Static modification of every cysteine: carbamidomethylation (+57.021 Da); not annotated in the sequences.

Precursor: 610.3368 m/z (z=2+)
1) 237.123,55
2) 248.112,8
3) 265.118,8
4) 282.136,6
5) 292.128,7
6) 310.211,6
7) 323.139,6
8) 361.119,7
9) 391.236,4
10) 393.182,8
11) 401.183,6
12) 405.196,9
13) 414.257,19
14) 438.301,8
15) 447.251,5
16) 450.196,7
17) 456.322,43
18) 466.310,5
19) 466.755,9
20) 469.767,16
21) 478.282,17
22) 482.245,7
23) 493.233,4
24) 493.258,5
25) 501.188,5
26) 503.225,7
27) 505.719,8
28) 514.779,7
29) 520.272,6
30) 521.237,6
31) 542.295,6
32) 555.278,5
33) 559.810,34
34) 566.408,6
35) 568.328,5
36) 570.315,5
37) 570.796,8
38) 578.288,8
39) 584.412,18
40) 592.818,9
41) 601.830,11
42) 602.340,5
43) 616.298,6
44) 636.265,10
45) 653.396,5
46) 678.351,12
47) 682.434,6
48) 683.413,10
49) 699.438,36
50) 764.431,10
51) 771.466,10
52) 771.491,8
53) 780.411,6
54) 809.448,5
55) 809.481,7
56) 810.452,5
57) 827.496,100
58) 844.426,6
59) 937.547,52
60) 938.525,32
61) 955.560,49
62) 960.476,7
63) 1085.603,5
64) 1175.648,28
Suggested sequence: TYQGADKPVLK
Match confidence: 99%
Elemental formula: C55H90N14O17 | Error: -1.5 ppm | Share of listed intensity explained: 66% | Backbone bonds with an ion: 8 of 10 | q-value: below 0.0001 | Measured neutral mass: 1218.659 Da | Residues whose order the peaks leave open: P8-V9, L10-K11
Ion assignments: 237.123 = a2; 265.118 = b2; 292.128 = int. YQ; 310.211 = int. PVL; 393.182 = b3; 414.257 = y8^2; 450.196 = b4; 456.322 = y4; 469.767 = y9-NH3^2; 478.282 = y9^2; 503.225 = b5-H2O; 521.237 = b5; 559.810 = y10^2; 584.412 = y5; 601.830 = precursor-NH3^2; 636.265 = b6; 699.438 = y6; 809.481 = y8-H2O; 827.496 = y8; 937.547 = y9-H2O; 938.525 = y9-NH3; 955.560 = y9; 960.476 = b9

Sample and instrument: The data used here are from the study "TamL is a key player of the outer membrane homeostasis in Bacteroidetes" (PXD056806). The sample was taken from Flavobacterium johnsoniae. Recorded for this sample: medium: CYE medium. Digestion was done with trypsin. Source instrument: timsTOF Pro.